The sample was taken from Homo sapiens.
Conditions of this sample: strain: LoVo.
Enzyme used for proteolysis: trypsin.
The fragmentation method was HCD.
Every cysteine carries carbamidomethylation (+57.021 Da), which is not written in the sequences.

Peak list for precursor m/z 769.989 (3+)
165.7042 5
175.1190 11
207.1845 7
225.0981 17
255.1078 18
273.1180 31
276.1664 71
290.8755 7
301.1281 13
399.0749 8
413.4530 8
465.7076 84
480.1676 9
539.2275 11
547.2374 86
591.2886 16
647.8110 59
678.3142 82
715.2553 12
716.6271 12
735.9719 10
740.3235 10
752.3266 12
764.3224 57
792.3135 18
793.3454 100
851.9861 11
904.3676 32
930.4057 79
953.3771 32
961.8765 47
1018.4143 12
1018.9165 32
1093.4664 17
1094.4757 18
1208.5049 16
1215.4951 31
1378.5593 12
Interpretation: GSQIDSHSSNSN[+0.9840]YHDSWETR (prob. 0.95)
PTMs: deamidation on N12
Molecular formula: C94H134N30O39
Source protein: Zinc finger CCCH domain-containing protein 13 (ZC3H13, Q5T200)
Location: 580-599
Taxon: Homo sapiens
Peaks accounted for: 175.1190 -> y1, 225.0981 -> internal SH, 255.1078 -> b3-H2O, 273.1180 -> b3, 276.1664 -> y2, 301.1281 -> internal YH, 465.7076 -> y7^2, 547.2374 -> y8^2, 591.2886 -> y4, 678.3142 -> y5, 764.3224 -> parent-NH3^3, 792.3135 -> y13^2, 793.3454 -> y6, 904.3676 -> y15^2, 930.4057 -> y7, 953.3771 -> y16-NH3^2, 961.8765 -> y16^2, 1018.4143 -> y17^2, 1093.4664 -> y8, 1094.4757 -> y8 isotope, 1208.5049 -> y9, 1215.4951 -> b12, 1378.5593 -> b13